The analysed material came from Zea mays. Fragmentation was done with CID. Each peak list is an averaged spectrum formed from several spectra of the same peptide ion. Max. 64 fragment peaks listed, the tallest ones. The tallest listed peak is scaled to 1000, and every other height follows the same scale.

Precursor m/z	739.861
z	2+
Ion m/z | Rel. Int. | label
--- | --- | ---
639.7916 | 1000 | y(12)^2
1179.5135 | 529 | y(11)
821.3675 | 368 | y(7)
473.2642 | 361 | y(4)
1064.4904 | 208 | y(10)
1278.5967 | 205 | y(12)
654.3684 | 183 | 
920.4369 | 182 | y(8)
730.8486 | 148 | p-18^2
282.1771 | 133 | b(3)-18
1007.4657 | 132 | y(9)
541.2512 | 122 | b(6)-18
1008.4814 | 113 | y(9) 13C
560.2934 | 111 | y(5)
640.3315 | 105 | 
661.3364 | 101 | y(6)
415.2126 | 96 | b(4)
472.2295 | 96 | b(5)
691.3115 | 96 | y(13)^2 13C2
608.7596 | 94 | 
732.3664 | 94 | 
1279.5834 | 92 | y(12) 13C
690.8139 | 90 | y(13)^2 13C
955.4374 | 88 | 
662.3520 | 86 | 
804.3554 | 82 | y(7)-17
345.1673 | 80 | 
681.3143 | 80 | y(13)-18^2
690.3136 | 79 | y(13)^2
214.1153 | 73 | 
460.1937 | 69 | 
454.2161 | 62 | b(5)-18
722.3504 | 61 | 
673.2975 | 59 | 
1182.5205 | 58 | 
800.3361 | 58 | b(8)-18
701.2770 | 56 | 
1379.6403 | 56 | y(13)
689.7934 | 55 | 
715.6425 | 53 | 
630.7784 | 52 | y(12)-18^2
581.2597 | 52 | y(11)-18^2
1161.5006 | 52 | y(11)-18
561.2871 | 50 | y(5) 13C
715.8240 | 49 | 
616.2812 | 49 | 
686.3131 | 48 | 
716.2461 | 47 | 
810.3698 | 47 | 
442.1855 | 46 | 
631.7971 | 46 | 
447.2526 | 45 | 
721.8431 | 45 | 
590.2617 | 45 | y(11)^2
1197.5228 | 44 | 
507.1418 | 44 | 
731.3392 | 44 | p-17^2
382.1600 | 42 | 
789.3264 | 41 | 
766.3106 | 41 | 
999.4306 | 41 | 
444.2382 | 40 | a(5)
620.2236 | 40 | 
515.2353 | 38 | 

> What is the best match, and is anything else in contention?
1. VTVN[+0.9840]GSVC[+57.0215]TSPQTK - 99%